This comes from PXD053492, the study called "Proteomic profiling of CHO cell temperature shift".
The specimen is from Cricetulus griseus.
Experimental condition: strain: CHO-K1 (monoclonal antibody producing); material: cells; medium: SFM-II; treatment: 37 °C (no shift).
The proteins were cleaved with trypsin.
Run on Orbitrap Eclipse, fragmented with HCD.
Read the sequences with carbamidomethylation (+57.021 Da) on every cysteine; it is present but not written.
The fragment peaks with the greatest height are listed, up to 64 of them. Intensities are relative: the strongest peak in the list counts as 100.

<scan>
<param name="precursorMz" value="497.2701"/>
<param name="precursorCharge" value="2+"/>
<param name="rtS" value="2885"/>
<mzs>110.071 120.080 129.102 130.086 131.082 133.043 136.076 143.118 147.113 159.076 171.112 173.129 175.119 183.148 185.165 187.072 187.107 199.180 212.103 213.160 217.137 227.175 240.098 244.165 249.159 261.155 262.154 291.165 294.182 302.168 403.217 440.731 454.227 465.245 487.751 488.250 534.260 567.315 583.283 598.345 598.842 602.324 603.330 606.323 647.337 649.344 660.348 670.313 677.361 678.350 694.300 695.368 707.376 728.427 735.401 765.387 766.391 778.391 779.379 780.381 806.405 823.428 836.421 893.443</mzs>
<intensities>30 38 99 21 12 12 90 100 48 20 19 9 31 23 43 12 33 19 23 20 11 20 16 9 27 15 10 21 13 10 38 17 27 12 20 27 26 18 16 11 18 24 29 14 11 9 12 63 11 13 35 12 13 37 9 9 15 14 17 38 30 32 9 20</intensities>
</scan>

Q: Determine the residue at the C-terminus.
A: That is lysine (K).

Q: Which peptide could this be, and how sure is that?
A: GIQQLYGSK (prob. 99%)

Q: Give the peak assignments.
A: {"y1-18": 129.102, "y1-17": 130.086, "Imm-Y": 136.076, "a2": 143.118, "y1": 147.113, "b2": 171.112, "y3": 291.165, "y7-18(2+)": 403.217, "y4": 454.227, "y5": 567.315, "y6-18": 677.361, "y6-17": 678.350, "y6": 695.368, "y7-17": 806.405, "y7": 823.428}

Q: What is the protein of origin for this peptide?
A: Matrix metalloproteinase-14 (MMP14, Q99PG1), residues 278 to 286; it is shared, with other genes numbering 1.

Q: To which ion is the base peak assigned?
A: The peak at m/z 143.118 belongs to a2, i.e. the first 2 residues (GI), charge 1+, minus CO.